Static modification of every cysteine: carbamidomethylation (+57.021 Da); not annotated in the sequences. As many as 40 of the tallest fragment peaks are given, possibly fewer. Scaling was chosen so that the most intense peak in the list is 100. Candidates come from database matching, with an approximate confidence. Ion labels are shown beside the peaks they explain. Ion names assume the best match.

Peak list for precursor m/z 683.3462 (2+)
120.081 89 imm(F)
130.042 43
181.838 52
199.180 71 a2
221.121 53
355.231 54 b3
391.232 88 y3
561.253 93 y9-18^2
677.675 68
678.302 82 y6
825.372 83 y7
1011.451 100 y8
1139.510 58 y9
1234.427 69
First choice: LLQWFDGDPFK [confident, 99%]
Modifications: none
Elemental formula: C67H92N14O17
Calculated monoisotopic mass: 1364.6765 Da
Precursor mass error: +1.0 ppm
Explained intensity: 72%
Cleavages seen: 5 of 10
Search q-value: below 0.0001
Neutral mass: 1364.678 Da
Stretches of unproven order: D6-D8, P9-K11

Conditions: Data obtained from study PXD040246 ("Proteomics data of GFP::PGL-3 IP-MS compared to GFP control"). Biological source: Caenorhabditis elegans. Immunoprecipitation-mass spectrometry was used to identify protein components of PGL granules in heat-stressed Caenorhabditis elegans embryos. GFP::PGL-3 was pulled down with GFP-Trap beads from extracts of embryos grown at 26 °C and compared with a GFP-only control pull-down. Sample details: material: embryos; treatment: heat stress (26 °C); extract: GFP-Trap immunoprecipitation. Digestion protease: trypsin. Spectra were acquired by HCD fragmentation; the instrument was Orbitrap Exploris 480.